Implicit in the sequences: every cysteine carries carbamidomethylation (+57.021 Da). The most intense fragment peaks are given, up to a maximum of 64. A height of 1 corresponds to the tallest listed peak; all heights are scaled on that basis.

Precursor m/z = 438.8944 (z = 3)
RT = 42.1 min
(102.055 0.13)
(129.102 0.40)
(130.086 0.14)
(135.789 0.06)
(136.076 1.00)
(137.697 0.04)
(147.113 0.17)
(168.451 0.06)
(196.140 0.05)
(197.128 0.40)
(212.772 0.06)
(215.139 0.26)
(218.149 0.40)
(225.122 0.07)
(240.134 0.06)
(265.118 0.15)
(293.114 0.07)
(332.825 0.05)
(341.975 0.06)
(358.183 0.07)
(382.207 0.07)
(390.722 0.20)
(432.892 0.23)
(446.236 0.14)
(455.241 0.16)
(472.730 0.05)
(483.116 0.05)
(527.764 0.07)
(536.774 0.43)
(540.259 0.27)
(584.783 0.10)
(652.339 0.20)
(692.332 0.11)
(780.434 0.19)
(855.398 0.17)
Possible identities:
1) ELYEKYRDAK (99%)
Modifications: none; Molecular formula: C59H91N15O19; Calculated monoisotopic mass: 1313.6616 Da; Error: -0.1 ppm; Matched intensity: 80%; Residues the ladder does not order: E1-L2, Y6-D8
Identified fragments:
m/z 102.055: a1
m/z 129.102: y1-18
m/z 130.086: y1-17
m/z 136.076: imm Y
m/z 147.113: y1
m/z 215.139: a2
m/z 218.149: y2
m/z 225.122: b2-18
m/z 265.118: internal YE-28
m/z 293.114: internal YE
m/z 358.183: y8(3+)
m/z 382.207: y6-17(2+)
m/z 390.722: y6(2+)
m/z 432.892: p-18(3+)
m/z 446.236: y7-18(2+)
m/z 455.241: y7(2+)
m/z 527.764: y8-18(2+)
m/z 536.774: y8(2+)
m/z 540.259: b8-18(2+)
m/z 584.783: b9(2+)
m/z 652.339: y5
m/z 780.434: y6

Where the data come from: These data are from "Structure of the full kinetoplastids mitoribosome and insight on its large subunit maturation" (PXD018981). Organisms in this study: Leishmania tarentolae and Trypanosoma cruzi cruzi. Enzymatic digestion was performed using trypsin. Mass spectrometer: Q Exactive.